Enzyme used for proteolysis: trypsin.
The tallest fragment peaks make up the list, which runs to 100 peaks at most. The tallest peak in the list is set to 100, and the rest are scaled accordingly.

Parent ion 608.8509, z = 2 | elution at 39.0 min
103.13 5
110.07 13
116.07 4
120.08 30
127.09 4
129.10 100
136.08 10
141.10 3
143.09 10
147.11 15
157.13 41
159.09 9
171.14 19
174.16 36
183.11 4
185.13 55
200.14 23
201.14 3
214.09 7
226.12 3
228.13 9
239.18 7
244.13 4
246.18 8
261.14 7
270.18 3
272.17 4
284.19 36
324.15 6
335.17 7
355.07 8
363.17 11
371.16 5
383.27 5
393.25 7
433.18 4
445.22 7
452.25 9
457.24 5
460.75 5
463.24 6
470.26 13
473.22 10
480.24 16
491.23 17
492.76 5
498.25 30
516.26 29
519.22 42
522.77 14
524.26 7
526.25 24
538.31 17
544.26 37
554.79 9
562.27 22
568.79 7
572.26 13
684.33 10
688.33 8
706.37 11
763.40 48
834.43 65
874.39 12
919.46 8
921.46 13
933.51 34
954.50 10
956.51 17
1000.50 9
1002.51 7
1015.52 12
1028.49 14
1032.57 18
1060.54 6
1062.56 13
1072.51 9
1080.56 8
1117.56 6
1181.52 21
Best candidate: AIVVAGPTDFVK
Estimated probability: 0.99
Runners-up: none close
Modified residues: none | Elemental formula: C57H93N13O16 | Backbone bonds with an ion: 8 of 11 | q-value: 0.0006 | Neutral mass: 1215.687 Da | Order not shown by the fragments: A1-I2, P7-D9
Assignments: 147.11 y1, 246.18 y2, 393.25 y3, 706.37 y6, 763.40 y7, 834.43 y8, 933.51 y9, 1032.57 y10, 185.13 b2, 383.27 b4, 129.10 y1-H2O, 157.13 a2, 226.12 internal AGP, 228.13 internal VAG, 270.18 internal VVA, 371.16 internal GPTD